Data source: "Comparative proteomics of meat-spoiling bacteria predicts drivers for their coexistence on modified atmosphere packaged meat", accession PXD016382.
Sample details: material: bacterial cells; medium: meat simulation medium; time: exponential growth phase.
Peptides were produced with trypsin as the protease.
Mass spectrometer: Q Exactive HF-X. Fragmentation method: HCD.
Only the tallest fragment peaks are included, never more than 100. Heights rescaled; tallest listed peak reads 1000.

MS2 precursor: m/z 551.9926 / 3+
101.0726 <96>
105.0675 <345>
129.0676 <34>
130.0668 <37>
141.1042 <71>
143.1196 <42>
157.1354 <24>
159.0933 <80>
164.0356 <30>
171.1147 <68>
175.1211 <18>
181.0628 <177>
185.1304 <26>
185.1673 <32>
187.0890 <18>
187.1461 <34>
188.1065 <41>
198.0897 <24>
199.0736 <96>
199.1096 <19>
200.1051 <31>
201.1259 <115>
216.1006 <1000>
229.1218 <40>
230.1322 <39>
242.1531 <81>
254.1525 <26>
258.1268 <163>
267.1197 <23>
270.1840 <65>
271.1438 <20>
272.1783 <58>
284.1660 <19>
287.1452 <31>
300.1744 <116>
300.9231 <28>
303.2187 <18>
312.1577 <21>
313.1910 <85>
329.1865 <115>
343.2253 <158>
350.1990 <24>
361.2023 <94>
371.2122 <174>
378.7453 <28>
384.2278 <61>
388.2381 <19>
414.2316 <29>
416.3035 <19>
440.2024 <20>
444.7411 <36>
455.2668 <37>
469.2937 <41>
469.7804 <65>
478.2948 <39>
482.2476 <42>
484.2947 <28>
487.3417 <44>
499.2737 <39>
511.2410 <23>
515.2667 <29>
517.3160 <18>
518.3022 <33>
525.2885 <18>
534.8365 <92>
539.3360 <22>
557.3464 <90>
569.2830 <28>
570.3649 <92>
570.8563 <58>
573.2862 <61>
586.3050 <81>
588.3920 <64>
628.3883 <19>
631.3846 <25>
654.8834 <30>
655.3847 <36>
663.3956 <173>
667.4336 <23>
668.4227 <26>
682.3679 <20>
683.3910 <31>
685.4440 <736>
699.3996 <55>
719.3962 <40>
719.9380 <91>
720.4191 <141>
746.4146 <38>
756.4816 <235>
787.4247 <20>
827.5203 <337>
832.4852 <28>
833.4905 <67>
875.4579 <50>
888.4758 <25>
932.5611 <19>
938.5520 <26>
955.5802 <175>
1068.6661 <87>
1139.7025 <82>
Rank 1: SQIWALQAAPTALRK (firm)
Elemental formula: C75H124N22O20
Theoretical neutral mass: 1652.9362 Da
Error: +11.9 ppm
Share of listed intensity explained: 68%
Bond coverage: 12 of 14
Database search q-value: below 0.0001
From protein: Glucose 1-dehydrogenase (KII88_06810, A0AB35FZU6)
Residues: 114-128
Protein's organism: Leuconostoc gelidum
Precursor neutral mass: 1652.956 Da
Order not fixed by the main ion series: S1-Q2, R14-K15
Assigned peaks: [(216.1006, "b2"), (685.4440, "y6"), (827.5203, "y8"), (756.4816, "y7"), (955.5802, "y9"), (371.2122, "int(IWA)"), (663.3956, "y12++"), (258.1268, "int(WA)"), (343.2253, "y6++"), (300.1744, "int(IW)"), (329.1865, "b3"), (101.0726, "Imm-Q"), (199.0736, "b2-NH3"), (534.8365, "y10++"), (719.9380, "y13++"), (1068.6661, "y10"), (313.1910, "int(ALQ)"), (1139.7025, "y11"), (586.3050, "b5"), (242.1531, "int(QI)"), (159.0933, "Imm-W"), (171.1147, "int(PT-CO)"), (469.7804, "y9-NH3++"), (588.3920, "y5"), (384.2278, "int(ALQA)"), (272.1783, "int(IW-CO)"), (487.3417, "y4"), (188.1065, "a2"), (478.2948, "y9++"), (499.2737, "int(QIWA)"), (230.1322, "int(WA-CO)"), (655.3847, "y12-NH3++ isotope"), (200.1051, "int(QA)"), (654.8834, "y12-NH3++"), (515.2667, "b4"), (484.2947, "int(IWAL)"), (569.2830, "b5-NH3"), (378.7453, "y7++"), (668.4227, "y6-NH3"), (185.1304, "int(AL)"), (938.5520, "y9-NH3"), (198.0897, "b2-H2O"), (157.1354, "int(AL-CO)"), (667.4336, "y6-H2O"), (539.3360, "int(PTALR)"), (312.1577, "b3-NH3"), (682.3679, "b6-NH3"), (271.1438, "int(QAA)"), (199.1096, "int(PT)"), (416.3035, "y3"), (303.2187, "y2")]